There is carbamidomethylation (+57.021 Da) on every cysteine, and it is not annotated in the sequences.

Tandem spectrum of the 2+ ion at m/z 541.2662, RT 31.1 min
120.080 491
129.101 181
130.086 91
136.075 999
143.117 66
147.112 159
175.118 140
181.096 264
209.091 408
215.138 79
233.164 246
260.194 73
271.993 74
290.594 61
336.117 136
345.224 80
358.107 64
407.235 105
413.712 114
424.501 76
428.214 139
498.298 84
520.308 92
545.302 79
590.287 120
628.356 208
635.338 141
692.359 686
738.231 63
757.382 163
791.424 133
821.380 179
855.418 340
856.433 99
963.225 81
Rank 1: EPYGDIM[+15.9949]IK - high
PTMs: oxidation on M7
Formula: C48H76N10O16S
Error: +1.6 ppm
Cleavages seen: 6 of 8
From protein: Rad21_Rec8 domain-containing protein (coh-1, A0A131MBD0)
Location: 579-587
Residues whose order the peaks leave open: E1-P2, I6-M7
Matched peaks: 147.112 (y1), 260.194 (y2), 520.308 (y4), 635.338 (y5), 692.359 (y6), 855.418 (y7), 428.214 (y7++), 129.101 (y1-H2O), 130.086 (y1-NH3), 791.424 (y7-CH4SO), 209.091 (b2-H2O), 336.117 (internal YGD), 136.075 (imm. Y)

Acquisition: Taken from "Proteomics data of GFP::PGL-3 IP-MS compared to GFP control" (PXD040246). Taxon: Caenorhabditis elegans. Sample details: material: embryos; treatment: heat stress (26 °C); extract: GFP-Trap immunoprecipitation. The digesting enzyme was trypsin. Fragmentation by HCD; spectra measured on Orbitrap Exploris 480.